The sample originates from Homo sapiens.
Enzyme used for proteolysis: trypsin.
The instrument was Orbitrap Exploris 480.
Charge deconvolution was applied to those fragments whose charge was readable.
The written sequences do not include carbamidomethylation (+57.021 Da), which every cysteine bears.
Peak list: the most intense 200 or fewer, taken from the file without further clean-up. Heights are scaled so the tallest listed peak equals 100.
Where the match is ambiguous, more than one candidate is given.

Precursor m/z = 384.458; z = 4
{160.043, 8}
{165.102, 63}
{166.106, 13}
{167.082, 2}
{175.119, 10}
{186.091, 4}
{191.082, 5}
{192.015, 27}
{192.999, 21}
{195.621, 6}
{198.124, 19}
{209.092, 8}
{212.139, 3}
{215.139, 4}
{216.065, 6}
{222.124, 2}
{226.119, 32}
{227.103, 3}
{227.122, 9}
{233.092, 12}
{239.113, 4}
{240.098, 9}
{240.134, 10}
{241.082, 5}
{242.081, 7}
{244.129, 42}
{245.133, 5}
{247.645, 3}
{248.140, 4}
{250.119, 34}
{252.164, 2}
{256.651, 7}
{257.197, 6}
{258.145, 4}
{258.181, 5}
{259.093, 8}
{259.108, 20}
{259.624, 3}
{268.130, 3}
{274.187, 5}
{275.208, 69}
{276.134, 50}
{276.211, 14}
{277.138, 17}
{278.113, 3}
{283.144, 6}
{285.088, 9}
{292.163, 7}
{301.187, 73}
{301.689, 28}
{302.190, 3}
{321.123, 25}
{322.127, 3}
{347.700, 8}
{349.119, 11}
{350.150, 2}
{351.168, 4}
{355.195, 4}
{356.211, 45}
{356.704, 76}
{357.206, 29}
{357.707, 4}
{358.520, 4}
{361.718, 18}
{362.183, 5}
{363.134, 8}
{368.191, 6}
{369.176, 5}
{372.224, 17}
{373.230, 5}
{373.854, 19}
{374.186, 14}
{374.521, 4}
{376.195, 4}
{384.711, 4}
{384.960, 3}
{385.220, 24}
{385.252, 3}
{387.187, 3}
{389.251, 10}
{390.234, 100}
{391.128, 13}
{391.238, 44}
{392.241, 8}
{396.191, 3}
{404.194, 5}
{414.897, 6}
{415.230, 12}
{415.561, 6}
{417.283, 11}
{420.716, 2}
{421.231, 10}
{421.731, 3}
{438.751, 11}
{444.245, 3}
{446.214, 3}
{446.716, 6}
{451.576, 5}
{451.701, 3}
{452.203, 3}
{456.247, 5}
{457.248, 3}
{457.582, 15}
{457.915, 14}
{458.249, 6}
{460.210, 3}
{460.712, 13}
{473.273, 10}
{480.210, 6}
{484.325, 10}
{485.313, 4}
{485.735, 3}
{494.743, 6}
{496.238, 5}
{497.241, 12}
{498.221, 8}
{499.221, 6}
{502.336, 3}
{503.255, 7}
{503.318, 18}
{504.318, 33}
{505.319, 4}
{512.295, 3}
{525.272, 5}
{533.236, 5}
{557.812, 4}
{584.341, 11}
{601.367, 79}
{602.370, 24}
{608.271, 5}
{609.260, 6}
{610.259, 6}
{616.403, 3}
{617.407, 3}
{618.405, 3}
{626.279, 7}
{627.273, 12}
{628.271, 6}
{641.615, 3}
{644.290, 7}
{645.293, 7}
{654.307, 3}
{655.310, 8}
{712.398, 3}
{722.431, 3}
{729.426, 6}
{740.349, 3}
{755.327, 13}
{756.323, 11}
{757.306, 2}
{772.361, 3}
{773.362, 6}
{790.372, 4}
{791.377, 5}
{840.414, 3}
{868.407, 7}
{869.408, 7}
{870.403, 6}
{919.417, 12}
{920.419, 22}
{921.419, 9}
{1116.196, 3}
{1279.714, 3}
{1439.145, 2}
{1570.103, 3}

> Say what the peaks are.
y2 275.21
y3 390.23
y3^2+ 195.62
y4 503.32
y4^2+ 252.16
y5 616.40
b2 276.13
b3 404.19
b4 533.24
b6 790.37
b7 919.42
b7^2+ 460.21
y2-H2O 257.20
y2-NH3 258.18
y3-H2O 372.22
b2-NH3 259.11
b6-H2O 772.36
b7-NH3^2+ 451.70
a2 248.14
a3 376.20
internal EKE-H2O 369.18
internal EKE 387.19
y2 13C 276.21
b2 13C 277.14
y3-H2O 13C 373.23
y3 13C 391.24
y3 13C2 392.24
b7-NH3^2+ 13C 452.20

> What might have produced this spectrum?
FQQEKEELIN[Deamidated]KK (confidence 99%)